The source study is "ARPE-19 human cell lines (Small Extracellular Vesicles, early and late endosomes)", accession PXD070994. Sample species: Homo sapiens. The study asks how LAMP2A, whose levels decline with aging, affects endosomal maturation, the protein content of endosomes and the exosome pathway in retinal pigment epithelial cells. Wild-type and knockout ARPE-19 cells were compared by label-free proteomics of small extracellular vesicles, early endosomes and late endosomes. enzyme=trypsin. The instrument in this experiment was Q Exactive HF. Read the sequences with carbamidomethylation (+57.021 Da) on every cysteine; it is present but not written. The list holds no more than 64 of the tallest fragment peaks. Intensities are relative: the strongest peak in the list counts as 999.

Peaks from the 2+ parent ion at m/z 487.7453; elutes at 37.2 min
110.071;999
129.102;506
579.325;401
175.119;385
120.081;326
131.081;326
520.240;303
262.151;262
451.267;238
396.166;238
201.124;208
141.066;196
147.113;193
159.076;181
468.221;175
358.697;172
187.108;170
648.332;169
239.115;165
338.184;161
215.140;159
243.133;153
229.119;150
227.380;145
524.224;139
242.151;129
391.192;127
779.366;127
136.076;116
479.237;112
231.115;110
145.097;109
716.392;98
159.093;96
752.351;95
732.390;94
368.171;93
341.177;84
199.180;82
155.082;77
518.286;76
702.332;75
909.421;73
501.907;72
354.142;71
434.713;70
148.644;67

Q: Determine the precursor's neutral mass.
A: 973.476 Da, where the mass equals 2 times (m/z − 1.00728).

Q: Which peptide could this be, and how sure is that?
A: [-17.0265]-QFHQLYR, probability 0.99

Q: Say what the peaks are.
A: imm(H) = 110.071; imm(F) = 120.081; imm(Y) = 136.076; y1 = 175.119; a2 = 231.115; QL internal = 242.151; y2 = 338.184; y5(2+) = 358.697; a3 = 368.171; b3 = 396.166; y3 = 451.267; p-NH3(2+) = 479.237; b4 = 524.224; y4 = 579.325; y5 = 716.392